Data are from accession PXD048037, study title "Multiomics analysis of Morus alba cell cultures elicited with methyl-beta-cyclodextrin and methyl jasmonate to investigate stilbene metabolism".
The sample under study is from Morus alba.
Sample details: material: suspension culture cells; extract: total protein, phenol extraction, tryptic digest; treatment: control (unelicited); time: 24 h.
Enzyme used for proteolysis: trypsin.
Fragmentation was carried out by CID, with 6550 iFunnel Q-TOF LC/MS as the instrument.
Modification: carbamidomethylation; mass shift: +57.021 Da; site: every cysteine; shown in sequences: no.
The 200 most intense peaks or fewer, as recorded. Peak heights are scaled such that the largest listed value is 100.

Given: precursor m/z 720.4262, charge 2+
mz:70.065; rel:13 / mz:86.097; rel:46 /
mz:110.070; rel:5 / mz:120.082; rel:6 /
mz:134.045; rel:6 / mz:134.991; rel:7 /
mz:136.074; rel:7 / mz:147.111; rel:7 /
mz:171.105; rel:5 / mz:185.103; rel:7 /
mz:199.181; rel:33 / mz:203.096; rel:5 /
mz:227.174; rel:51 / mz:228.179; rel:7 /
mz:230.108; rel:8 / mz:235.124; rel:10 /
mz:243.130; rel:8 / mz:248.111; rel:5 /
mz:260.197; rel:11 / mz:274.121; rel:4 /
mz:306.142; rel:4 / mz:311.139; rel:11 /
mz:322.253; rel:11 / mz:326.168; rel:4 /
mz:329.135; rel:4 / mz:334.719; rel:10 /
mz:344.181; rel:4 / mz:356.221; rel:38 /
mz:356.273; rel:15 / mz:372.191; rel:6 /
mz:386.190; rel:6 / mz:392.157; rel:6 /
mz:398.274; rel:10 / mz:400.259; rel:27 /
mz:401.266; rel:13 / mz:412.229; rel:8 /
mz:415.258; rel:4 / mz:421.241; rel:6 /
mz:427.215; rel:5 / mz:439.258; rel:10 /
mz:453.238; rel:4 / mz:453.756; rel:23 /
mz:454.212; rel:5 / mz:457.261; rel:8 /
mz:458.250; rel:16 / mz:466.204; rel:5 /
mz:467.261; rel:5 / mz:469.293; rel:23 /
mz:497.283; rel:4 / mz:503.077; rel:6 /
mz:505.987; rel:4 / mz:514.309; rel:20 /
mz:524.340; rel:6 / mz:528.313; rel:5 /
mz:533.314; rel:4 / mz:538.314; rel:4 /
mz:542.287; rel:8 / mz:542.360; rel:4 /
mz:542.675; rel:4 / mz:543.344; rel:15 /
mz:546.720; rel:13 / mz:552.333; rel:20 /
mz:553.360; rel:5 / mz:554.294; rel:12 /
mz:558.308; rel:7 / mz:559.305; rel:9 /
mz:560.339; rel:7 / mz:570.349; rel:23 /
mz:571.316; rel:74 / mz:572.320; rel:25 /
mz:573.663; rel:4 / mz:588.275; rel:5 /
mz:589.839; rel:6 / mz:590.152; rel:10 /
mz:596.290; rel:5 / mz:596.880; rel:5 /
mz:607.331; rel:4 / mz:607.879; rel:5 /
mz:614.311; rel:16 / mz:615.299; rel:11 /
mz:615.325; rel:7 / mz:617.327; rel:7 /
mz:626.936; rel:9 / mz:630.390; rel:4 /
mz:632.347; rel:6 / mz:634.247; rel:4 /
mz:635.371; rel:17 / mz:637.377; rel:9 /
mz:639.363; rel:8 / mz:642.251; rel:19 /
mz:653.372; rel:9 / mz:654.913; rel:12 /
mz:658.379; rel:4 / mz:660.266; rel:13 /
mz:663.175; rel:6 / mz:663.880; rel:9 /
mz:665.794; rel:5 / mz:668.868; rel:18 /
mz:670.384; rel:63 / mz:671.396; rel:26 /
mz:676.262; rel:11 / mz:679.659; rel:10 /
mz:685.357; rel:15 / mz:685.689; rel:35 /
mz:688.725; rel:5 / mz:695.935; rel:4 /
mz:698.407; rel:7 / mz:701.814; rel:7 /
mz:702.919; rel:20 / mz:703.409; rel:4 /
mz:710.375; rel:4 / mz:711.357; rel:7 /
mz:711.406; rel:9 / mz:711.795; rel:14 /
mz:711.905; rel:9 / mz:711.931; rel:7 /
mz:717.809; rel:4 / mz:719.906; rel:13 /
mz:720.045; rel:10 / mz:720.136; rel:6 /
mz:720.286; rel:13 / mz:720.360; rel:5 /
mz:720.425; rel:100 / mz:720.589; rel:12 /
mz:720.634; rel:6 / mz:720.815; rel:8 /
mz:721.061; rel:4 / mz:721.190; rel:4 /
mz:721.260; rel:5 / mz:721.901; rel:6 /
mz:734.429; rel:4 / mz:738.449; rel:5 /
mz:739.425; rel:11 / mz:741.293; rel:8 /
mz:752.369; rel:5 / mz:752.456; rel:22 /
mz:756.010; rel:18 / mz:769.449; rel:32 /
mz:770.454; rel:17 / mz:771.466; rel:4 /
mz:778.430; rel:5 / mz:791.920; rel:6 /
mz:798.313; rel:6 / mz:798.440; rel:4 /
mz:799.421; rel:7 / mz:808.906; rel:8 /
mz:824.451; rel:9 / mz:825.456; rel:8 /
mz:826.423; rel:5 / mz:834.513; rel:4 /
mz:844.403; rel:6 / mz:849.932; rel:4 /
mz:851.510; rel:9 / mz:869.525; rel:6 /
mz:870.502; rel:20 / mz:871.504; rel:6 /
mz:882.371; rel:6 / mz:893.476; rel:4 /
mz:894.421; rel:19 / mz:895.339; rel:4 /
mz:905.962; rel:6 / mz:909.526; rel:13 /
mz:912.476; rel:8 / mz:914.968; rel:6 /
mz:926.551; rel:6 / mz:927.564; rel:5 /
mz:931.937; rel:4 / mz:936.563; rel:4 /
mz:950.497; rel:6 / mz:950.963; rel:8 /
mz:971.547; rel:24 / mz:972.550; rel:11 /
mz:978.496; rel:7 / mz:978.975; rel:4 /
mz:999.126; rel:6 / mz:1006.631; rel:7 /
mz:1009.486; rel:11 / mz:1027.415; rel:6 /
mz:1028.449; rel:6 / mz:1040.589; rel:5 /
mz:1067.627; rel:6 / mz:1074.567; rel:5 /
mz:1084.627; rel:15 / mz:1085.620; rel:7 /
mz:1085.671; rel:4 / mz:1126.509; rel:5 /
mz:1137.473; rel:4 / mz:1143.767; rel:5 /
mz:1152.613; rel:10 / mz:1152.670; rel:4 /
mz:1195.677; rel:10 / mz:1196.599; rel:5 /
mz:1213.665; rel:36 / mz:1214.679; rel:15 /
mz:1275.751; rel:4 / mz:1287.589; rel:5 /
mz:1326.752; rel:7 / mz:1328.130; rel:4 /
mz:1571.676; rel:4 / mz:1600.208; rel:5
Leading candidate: LIELTTVVGNPGVK
Probability correct: 99%
Elemental formula: C65H114N16O20; Precursor mass error: -1.2 ppm; Share of listed intensity explained: 42%; Backbone bonds with an ion: 11 of 13; Protein: Beta-adaptin-like protein (L484_024245, W9QHB1); Protein positions: 867-880; Precursor neutral mass: 1438.838 Da; Residues the ladder does not order: P11-V13
Peaks accounted for:
70.065 → imm(P)
86.097 → imm(L/I)
147.111 → y1
199.181 → a2
227.174 → b2
228.179 → b2 13C
243.130 → internal IE
326.168 → internal ELT-H2O
344.181 → internal ELT
356.221 → b3
400.259 → y4
457.261 → internal IELT
469.293 → b4
552.333 → b5-H2O
554.294 → y6-NH3
570.349 → b5
571.316 → y6
572.320 → y6 13C
607.331 → y12²⁺
653.372 → y7-NH3
663.880 → y13²⁺
670.384 → y7
671.396 → b6
711.406 → prec-H2O²⁺
711.905 → prec-NH3²⁺
720.425 → prec²⁺
752.456 → b7-H2O
769.449 → y8
770.454 → y8 13C
851.510 → b8-H2O
869.525 → b8
870.502 → y9
871.504 → y9 13C
926.551 → b9
971.547 → y10
972.550 → y10 13C
1040.589 → b10
1084.627 → y11
1195.677 → y12-H2O
1213.665 → y12
1326.752 → y13